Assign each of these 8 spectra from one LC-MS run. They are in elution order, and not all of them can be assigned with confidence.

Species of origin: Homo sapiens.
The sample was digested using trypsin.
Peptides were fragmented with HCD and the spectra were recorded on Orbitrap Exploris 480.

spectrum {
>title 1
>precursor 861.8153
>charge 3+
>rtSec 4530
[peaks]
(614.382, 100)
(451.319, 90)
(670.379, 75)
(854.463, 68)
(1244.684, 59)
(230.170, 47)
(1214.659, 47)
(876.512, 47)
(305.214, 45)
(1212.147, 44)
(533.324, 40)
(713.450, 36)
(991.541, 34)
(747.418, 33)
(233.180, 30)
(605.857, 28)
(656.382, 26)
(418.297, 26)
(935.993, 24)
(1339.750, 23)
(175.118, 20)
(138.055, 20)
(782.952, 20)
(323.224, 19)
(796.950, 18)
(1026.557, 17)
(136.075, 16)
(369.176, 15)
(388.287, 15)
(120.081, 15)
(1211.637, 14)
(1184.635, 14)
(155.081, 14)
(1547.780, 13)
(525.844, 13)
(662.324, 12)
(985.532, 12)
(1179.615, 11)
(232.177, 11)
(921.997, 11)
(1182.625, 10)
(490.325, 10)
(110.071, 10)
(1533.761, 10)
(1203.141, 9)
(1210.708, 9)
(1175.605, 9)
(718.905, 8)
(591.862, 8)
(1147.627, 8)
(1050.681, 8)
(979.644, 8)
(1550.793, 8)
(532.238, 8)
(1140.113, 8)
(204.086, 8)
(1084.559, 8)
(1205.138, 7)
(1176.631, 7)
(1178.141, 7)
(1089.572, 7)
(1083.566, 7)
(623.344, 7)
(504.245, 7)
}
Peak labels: nothing assigned
Leading candidate: no reliable match

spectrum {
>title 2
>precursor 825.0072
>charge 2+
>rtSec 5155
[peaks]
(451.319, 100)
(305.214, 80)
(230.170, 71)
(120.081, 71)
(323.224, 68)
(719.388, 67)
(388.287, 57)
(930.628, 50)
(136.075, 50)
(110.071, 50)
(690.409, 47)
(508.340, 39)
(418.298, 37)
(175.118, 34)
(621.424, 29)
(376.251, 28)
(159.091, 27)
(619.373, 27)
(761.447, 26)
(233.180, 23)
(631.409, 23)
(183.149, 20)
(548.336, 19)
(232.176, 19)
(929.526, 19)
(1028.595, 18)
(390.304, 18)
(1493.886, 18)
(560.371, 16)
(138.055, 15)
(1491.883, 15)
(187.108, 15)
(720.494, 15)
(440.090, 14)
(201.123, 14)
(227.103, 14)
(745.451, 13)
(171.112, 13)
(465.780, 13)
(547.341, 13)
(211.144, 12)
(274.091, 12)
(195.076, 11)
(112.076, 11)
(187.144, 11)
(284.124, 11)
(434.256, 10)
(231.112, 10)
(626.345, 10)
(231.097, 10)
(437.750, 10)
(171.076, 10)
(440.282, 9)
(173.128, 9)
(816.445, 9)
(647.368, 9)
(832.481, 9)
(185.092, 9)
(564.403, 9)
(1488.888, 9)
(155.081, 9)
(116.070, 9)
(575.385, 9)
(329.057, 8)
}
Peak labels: 451.319 y1, 508.340 y2, 621.424 y3, 720.494 y4, 930.628 y6, 418.298 b1, 547.341 b2, 719.388 b4, 816.445 b5, 929.526 b6, 1028.595 b7, 390.304 a1, 305.214 tag ion
Leading candidate: [TMTpro]-LEGN[Deamidated]PIVLGK[TMTpro]
How sure: 98%
Calculated mass: 1648.0057 Da
Source protein: Mimecan (OGN, P20774)
Taxon: Homo sapiens

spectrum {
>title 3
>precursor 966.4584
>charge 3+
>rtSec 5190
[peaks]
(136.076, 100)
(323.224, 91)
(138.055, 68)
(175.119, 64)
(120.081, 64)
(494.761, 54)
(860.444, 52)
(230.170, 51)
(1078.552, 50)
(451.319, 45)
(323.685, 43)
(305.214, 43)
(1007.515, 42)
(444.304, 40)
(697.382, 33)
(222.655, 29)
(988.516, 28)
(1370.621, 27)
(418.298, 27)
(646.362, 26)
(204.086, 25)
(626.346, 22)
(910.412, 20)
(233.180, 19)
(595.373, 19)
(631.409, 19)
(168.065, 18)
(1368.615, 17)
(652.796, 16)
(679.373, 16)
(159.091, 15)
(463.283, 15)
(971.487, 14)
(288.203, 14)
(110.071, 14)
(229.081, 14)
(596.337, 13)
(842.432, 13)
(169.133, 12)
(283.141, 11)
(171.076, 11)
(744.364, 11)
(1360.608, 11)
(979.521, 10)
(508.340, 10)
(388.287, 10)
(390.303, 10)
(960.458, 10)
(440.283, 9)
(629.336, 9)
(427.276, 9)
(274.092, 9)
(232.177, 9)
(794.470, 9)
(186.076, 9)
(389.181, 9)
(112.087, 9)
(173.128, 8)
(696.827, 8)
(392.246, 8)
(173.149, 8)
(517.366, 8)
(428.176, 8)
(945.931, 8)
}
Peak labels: 175.119 y1, 444.304 y3, 222.655 y3++, 646.362 y5, 323.685 y5++, 988.516 y8, 494.761 y8++, 696.827 y11++, 910.412 y15++, 945.931 y16++, 596.337 b3, 697.382 b4, 860.444 b5, 1007.515 b6, 1078.552 b7, 427.276 y3-NH3, 629.336 y5-NH3, 744.364 y6-NH3, 971.487 y8-NH3, 652.796 y10-NH3++, 679.373 b4-H2O, 842.432 b5-H2O, 979.521 a6, 960.458 p-H2O+++, 428.176 int PSNE, 112.087 imm R-NH3, 120.081 imm F, 136.076 imm Y, 159.091 imm W, 305.214 tag ion
Leading candidate: [TMTpro]-GSFTYFAPSNEAW[Dioxidation]DNLDSDIRR
How sure: 35%

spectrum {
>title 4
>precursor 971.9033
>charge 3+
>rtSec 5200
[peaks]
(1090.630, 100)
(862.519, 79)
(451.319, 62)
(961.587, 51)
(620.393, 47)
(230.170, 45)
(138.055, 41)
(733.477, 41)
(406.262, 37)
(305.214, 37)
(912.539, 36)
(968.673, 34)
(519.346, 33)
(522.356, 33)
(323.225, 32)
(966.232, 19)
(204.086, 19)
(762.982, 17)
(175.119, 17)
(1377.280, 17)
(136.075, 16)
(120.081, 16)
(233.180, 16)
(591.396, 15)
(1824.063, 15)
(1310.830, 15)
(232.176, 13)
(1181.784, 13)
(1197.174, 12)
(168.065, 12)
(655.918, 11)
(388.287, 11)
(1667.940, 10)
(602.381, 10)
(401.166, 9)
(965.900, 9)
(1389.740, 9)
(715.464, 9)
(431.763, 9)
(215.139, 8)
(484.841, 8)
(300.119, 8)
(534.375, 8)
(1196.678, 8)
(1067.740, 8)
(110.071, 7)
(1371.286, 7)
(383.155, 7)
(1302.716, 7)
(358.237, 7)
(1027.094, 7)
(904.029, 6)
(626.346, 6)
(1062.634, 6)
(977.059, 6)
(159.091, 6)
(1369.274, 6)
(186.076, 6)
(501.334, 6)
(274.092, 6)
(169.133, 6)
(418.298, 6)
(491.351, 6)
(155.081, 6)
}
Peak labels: nothing assigned
Leading candidate: no confident match

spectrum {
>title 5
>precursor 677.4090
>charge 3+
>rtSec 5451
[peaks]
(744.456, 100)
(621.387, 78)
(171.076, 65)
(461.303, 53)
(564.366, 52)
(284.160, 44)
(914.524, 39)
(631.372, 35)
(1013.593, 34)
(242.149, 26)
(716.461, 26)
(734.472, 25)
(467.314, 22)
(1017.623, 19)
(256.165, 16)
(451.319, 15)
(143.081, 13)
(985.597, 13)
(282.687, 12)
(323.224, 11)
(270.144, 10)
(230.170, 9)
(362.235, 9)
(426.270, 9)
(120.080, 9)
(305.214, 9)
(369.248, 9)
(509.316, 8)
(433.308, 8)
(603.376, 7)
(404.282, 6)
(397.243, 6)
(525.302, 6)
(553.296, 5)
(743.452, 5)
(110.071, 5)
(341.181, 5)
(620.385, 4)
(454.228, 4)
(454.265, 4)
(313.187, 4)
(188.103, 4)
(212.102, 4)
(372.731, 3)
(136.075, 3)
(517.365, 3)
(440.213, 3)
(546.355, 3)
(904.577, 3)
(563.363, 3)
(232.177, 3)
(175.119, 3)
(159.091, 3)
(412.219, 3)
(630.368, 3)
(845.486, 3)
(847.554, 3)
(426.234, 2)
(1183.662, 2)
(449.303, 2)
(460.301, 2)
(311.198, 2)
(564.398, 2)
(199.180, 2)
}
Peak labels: 451.319 y1, 564.366 y2, 282.687 y2++, 621.387 y3, 311.198 y3++, 734.472 y4, 847.554 y5, 904.577 y6, 1017.623 y7, 509.316 y7++, 362.235 b1, 461.303 b2, 631.372 b4, 744.456 b5, 914.524 b7, 1013.593 b8, 1183.662 b10, 603.376 y3-H2O, 716.461 y4-H2O, 433.308 a2, 546.355 a3, 985.597 a8, 143.081 int P[Oxidation]G-CO, 171.076 int P[Oxidation]G, 270.144 int VP[Oxidation]G, 284.160 int P[Oxidation]GL, 341.181 int GLP[Oxidation]G, 397.243 int P[Oxidation]GLL, 440.213 int P[Oxidation]GVP[Oxidation]G, 454.228 int P[Oxidation]GLP[Oxidation]G, 454.265 int P[Oxidation]GLLG, 553.296 int P[Oxidation]GLP[Oxidation]GV, 305.214 tag ion
Leading candidate: [TMTpro]-GVP[Oxidation]GLP[Oxidation]GVP[Oxidation]GLLGP[Oxidation]K[TMTpro]
How sure: 75%

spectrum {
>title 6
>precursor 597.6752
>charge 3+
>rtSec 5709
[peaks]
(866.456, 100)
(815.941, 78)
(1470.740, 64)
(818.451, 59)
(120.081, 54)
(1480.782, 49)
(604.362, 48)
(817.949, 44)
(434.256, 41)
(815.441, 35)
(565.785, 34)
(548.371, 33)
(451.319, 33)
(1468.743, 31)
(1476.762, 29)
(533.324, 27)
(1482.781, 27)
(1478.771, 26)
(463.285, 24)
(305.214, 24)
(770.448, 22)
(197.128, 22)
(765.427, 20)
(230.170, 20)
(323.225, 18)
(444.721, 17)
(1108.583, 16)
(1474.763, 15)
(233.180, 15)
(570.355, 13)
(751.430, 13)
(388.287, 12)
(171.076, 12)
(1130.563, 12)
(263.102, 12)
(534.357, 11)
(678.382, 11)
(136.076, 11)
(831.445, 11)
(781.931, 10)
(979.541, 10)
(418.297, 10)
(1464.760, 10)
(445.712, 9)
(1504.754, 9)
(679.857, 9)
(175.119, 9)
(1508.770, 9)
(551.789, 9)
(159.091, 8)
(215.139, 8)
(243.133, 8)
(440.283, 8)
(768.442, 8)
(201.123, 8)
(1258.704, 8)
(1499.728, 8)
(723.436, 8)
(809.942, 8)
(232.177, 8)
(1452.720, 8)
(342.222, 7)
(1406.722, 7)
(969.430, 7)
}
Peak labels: 451.319 y1, 548.371 y2, 463.285 y5++, 1258.704 y8, 434.256 b1, 533.324 b2, 604.362 b3, 751.430 b4, 866.456 b5, 979.541 b6, 1130.563 b7, 723.436 a4, 120.081 imm F, 305.214 tag ion
Leading candidate: [TMTpro]-EVAFDLEIPK[TMTpro] with a sodium ion in place of a proton (+21.982 Da) (unlocalised)
How sure: 90%
Source protein: Inter-alpha-trypsin inhibitor heavy chain H1 (ITIH1, P19827)
Taxon: Homo sapiens

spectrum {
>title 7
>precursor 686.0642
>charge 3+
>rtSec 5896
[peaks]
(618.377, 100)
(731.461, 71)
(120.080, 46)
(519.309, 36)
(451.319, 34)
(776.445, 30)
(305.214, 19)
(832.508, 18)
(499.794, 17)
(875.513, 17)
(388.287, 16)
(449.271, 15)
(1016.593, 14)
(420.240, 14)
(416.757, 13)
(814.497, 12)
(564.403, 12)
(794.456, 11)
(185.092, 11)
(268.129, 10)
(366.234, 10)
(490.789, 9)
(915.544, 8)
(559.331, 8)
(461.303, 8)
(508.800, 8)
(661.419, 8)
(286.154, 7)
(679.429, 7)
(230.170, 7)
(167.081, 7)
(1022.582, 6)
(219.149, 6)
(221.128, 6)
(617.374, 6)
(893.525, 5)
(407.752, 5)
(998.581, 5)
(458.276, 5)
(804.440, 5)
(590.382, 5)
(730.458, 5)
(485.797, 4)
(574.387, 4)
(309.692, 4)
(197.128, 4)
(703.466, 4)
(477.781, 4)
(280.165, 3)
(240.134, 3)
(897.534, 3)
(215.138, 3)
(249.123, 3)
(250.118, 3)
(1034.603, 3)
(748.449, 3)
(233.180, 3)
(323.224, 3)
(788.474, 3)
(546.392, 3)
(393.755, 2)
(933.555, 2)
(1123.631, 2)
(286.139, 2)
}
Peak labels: nothing assigned
Leading candidate: unidentified

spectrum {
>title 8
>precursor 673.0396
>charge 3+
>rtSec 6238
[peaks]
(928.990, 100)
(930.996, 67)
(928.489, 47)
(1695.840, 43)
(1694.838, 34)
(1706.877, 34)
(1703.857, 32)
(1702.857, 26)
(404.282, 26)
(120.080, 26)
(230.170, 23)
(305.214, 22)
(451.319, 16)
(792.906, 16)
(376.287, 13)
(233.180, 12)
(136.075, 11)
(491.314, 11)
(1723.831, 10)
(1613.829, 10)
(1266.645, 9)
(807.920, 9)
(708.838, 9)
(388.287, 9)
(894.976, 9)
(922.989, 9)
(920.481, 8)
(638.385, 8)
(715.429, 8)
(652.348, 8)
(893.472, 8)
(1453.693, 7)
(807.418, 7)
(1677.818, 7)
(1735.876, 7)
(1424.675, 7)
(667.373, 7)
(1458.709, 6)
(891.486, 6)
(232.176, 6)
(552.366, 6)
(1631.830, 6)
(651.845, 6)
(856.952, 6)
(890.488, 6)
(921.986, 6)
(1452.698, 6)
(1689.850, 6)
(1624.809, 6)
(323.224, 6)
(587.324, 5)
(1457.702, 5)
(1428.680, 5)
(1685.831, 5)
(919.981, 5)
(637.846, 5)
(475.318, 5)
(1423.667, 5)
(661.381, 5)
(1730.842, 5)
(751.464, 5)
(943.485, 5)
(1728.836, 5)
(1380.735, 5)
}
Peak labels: 451.319 y1, 552.366 y2, 715.429 y3, 1266.645 y8, 1613.829 y11, 807.418 y11++, 404.282 b1, 491.314 b2, 638.385 b3, 751.464 b4, 376.287 a1, 120.080 imm F, 136.075 imm Y, 305.214 tag ion, 807.920 y11++ isotope
Leading candidate: [TMTpro]-VSFLSALEEYTK[TMTpro] plus a sodium ion in place of a proton (+21.982 Da), site not determined
How sure: 90%
Source protein: Apolipoprotein A-I (APOA1, P02647)
Taxon: Homo sapiens